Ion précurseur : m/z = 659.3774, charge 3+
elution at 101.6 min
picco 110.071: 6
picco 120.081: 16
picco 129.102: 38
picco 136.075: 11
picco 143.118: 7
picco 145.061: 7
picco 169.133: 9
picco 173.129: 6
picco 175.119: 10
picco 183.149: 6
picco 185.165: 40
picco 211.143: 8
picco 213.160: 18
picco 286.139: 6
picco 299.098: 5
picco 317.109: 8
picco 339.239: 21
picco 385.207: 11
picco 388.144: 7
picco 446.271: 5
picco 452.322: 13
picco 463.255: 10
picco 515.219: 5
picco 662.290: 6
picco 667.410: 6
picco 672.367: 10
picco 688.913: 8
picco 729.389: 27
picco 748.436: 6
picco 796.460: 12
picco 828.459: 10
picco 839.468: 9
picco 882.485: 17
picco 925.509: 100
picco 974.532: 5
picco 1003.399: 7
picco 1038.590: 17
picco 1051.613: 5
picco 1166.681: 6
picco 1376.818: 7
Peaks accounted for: 175.119 [y1 +R], 446.271 [y4 +TLG], 672.367 [y6 +PE], 729.389 [y7 +G], 828.459 [y8 +V], 925.509 [y9 +P], 463.255 [y9^2], 1038.590 [y10 +I], 1166.681 [y11 +K], 1376.818 [y13 +PI], 688.913 [y13^2], 796.460 [y16^2 +SGA], 882.485 [y17^2 +D[Carbamidomethyl]], 213.160 [b2 +VL], 385.207 [b3 +D[Carbamidomethyl]], 1051.613 [b10], 185.165 [a2], 145.061 [internal SG], 183.149 [internal PI-CO], 211.143 [internal PI], 286.139 [internal LD[Carbamidomethyl]], 299.098 [internal D[Carbamidomethyl]SG-H2O], 317.109 [internal D[Carbamidomethyl]SG], 339.239 [internal PIK], 388.144 [internal D[Carbamidomethyl]SGA], 452.322 [internal PIKI]
Peptide matches:
#1 VLD[Carbamidomethyl]SGAPIKIPVGPETLGR, very likely
Modifications: carbamidomethylation on D3; Molecular formula: C88H150N24O27; Share of listed intensity explained: 74%; Bonds covered: 11 of 18; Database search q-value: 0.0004; Protein match: ATP synthase F(1) complex catalytic subunit beta, mitochondrial (Atp5f1b, P56480); Taxon: Mus musculus; Precursor neutral mass: 1975.110 Da; Order not fixed by the main ion series: V1-L2, S4-A6, P7-I8, P14-E15, T16-G18

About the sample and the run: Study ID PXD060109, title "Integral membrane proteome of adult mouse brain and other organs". Source species: Mus musculus. Recorded for this sample: genotype: wild type; material: bladder; extract: integral membrane fraction (carbonate-extracted); time: adult. The peptides result from digestion with trypsin.